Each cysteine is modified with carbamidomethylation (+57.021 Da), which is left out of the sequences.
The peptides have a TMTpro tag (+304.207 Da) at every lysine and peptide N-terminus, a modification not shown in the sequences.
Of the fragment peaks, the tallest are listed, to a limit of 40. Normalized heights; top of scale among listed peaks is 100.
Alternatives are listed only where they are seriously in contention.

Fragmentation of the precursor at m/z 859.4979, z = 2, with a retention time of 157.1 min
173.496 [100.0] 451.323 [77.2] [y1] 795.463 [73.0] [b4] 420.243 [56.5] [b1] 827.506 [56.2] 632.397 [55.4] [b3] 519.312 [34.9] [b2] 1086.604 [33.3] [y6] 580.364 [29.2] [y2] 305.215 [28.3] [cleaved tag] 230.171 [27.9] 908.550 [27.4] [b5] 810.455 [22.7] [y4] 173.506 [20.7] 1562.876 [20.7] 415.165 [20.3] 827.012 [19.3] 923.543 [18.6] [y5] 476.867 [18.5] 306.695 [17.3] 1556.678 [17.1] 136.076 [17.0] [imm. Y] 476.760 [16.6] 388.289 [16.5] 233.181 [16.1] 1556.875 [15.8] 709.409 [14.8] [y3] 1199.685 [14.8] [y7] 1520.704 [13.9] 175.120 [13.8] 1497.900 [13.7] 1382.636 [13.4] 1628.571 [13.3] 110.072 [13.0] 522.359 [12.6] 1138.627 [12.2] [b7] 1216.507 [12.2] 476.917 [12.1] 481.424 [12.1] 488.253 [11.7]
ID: DVIYLTEEK (prob. 99%)
Molecular formula: C66[13C]14H130N12[15N]4O24
Precursor mass error: +1.0 ppm
Bonds covered: 8 of 8
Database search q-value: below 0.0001
Source protein: Ubiquitin-protein ligase E3A (Ube3a, O08759)
Organism: Mus musculus
Stretches of unproven order: none

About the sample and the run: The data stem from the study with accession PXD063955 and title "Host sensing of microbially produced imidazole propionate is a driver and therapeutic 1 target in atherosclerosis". The origin of the sample is Mus musculus. enzyme=trypsin. Fragment spectra were generated by HCD and measured on Orbitrap Fusion.